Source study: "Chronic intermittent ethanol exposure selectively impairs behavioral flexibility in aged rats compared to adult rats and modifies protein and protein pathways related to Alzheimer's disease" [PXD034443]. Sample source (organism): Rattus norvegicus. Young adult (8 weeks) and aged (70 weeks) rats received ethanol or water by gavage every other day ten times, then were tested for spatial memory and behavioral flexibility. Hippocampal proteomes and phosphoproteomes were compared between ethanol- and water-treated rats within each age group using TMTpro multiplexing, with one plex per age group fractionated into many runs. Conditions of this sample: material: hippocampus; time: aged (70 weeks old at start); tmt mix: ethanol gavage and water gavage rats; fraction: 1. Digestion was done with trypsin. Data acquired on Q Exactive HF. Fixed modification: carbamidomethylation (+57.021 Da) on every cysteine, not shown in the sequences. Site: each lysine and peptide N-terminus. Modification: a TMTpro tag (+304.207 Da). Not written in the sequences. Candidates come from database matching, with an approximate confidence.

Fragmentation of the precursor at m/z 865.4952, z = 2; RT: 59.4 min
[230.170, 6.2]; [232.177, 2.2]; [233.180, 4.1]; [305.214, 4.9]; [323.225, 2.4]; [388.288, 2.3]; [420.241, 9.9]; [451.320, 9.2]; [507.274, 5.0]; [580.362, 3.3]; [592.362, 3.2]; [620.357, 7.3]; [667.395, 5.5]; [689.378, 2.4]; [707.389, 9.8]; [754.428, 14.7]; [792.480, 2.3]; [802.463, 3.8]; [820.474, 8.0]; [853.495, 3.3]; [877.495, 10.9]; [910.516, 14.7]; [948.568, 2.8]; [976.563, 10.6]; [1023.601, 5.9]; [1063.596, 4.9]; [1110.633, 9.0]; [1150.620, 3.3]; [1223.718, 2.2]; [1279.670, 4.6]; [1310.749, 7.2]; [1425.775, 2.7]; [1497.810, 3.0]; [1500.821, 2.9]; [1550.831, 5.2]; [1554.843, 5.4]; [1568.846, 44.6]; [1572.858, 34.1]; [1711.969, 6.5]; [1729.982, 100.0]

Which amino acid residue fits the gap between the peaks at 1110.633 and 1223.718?
Difference 113.085, in line with leucine or isoleucine (L/I) (residue mass 113.084).

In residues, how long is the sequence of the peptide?
11 residues long.

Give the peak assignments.
mz,ion
305.214,cleaved tag
420.241,b1
451.320,y1
507.274,b2
580.362,y2
592.362,a3
620.357,b3
667.395,y3
689.378,b4-H2O
707.389,b4
754.428,y4
792.480,a5
802.463,b5-H2O
820.474,b5
853.495,y5
877.495,b6
910.516,y6
948.568,a7
976.563,b7
1023.601,y7
1063.596,b8
1110.633,y8
1150.620,b9
1223.718,y9
1279.670,b10
1310.749,y10
1729.982,prec

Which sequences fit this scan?
DSLSLGVSSEK
Estimated confidence: 99%

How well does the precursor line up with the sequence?
The m/z should be 865.4950 in theory, so the error is +0.2 ppm.

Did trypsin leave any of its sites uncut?
There are none.

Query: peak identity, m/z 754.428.
The m/z 754.428 peak is y4, meaning the last 4 residues (SSEK), charge 1+.

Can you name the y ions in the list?
y1, y2, y3, y4, y5, y6, y7, y8, y9 and y10.